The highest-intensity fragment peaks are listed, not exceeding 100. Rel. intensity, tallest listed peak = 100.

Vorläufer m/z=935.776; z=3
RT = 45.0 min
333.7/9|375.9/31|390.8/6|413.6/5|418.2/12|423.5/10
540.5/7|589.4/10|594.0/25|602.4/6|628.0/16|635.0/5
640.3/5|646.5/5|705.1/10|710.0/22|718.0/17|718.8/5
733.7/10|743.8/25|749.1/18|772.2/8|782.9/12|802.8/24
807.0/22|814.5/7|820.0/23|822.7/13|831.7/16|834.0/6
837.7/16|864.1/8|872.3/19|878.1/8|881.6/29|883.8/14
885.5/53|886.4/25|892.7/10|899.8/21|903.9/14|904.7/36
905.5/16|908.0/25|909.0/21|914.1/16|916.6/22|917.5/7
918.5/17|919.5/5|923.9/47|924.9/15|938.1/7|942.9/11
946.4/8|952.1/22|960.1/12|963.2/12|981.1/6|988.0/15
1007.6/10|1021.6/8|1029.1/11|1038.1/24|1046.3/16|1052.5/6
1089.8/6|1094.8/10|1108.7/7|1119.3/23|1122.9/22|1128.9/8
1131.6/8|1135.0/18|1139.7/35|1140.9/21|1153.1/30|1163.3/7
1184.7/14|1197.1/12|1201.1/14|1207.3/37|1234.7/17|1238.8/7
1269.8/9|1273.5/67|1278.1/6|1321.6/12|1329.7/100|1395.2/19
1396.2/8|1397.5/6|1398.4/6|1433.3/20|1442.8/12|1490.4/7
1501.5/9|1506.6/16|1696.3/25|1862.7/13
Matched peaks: 589.4 -> y5+ | 1442.8 -> y13+ | 1029.1 -> y18++ | 1329.7 -> y23++ | 602.4 -> b5+ | 1163.3 -> b9+ | 1234.7 -> b10+ +A | 718.0 -> b12++ +EA | 988.0 -> b17++ | 814.5 -> y7-NH3+ | 1273.5 -> b22++ or y22++
Best hit: M[+15.9949]LDPEFWNNAEAAQEVINQSNQLK
Reliability: 0.90
Modifications: oxidation on M1
Molecular formula: C121H185N33O42S
Calculated monoisotopic mass: 2804.3076 Da
Explained intensity: 16%
Bond coverage: 9 of 23
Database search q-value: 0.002
Protein match: Peptide chain release factor 2 (prfB, A0A2T5IMI8)
Neutral mass: 2804.306 Da
Order not shown by the fragments: L2-E5, W7-N9, A13-I17, N18-Q19, S20-K24

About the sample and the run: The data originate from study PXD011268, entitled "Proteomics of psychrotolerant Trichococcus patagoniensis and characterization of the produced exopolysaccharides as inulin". The sample analysed here came from Trichococcus patagoniensis. Enzyme: trypsin. These are CID spectra acquired on LTQ Orbitrap. The fragment scans are low resolution (about ±0.5 m/z).